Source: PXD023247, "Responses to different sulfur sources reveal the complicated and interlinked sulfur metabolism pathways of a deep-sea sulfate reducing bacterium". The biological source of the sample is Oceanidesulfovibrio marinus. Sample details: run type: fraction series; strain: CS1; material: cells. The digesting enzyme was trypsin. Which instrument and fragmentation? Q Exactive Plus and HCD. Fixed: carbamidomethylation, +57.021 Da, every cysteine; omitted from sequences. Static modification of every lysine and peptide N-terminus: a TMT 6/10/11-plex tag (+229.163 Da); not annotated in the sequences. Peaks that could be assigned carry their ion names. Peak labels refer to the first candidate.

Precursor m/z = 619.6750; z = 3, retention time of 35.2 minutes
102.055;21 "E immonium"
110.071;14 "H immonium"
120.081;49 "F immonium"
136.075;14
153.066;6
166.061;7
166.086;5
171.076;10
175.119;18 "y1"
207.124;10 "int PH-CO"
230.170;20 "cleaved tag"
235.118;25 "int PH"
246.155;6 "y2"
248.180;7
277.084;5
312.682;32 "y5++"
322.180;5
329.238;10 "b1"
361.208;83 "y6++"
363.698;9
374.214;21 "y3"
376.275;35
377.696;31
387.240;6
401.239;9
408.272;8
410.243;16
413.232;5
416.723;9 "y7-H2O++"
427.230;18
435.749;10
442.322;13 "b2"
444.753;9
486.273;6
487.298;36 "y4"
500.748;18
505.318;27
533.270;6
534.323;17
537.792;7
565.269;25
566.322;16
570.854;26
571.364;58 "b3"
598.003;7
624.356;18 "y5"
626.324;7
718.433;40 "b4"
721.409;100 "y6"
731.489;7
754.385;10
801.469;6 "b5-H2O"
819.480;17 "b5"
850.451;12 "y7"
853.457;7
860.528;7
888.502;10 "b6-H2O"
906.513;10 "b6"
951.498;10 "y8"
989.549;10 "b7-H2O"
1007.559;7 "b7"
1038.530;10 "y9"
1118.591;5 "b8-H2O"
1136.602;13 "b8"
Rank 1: VLEFTSTEPHIQAR
Confidence: 0.99
Modified residues: only the fixed ones
Backbone bonds with an ion: 13 of 13
Protein's organism: Oceanidesulfovibrio marinus
Neutral mass: 1856.003 Da